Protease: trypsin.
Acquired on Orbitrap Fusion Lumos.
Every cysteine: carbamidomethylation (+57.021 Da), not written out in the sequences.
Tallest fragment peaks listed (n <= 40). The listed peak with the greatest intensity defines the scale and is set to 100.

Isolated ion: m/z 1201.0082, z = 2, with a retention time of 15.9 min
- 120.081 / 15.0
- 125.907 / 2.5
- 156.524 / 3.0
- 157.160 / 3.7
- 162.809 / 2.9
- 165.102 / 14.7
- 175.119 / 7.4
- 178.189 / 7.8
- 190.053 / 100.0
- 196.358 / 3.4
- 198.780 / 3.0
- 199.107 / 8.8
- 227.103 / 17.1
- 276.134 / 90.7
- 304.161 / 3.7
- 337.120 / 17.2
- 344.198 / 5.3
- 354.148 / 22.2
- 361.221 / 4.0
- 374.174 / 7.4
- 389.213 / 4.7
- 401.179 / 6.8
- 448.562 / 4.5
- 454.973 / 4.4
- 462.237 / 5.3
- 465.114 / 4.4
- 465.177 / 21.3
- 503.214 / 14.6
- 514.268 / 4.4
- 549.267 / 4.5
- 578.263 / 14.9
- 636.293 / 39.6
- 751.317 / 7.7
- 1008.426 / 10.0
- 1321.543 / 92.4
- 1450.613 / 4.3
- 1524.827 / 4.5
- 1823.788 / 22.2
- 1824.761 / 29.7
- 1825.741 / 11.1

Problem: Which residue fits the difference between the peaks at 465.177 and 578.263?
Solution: Observed 113.086, residue mass 113.084, matched to leucine or isoleucine (L/I).

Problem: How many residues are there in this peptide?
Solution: Residues: 20.

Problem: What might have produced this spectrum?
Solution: [+42.0106]-M[+15.9949]FQIPEFEPSEQEDSSSAER
Chance of being right: 99%
Lower-ranked matches: none close

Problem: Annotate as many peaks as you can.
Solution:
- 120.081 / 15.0 imm. F
- 125.907 / 2.5 none
- 156.524 / 3.0 none
- 157.160 / 3.7 none
- 162.809 / 2.9 none
- 165.102 / 14.7 none
- 175.119 / 7.4 y1
- 178.189 / 7.8 none
- 190.053 / 100.0 b1
- 196.358 / 3.4 none
- 198.780 / 3.0 none
- 199.107 / 8.8 int PE-CO
- 227.103 / 17.1 int PE
- 276.134 / 90.7 int FQ
- 304.161 / 3.7 y2
- 337.120 / 17.2 b2
- 344.198 / 5.3 none
- 354.148 / 22.2 none
- 361.221 / 4.0 none
- 374.174 / 7.4 int PEF
- 389.213 / 4.7 none
- 401.179 / 6.8 b3-CH4SO
- 448.562 / 4.5 none
- 454.973 / 4.4 none
- 462.237 / 5.3 y4
- 465.114 / 4.4 none
- 465.177 / 21.3 b3
- 503.214 / 14.6 int PEFE
- 514.268 / 4.4 b4-CH4SO
- 549.267 / 4.5 y5
- 578.263 / 14.9 b4
- 636.293 / 39.6 y6
- 751.317 / 7.7 y7
- 1008.426 / 10.0 y9
- 1321.543 / 92.4 y12
- 1450.613 / 4.3 y13
- 1524.827 / 4.5 none
- 1823.788 / 22.2 y16
- 1824.761 / 29.7 none
- 1825.741 / 11.1 none

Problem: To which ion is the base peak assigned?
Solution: The ion at m/z 190.053 is b1, corresponding to the first residue (M), charge 1+.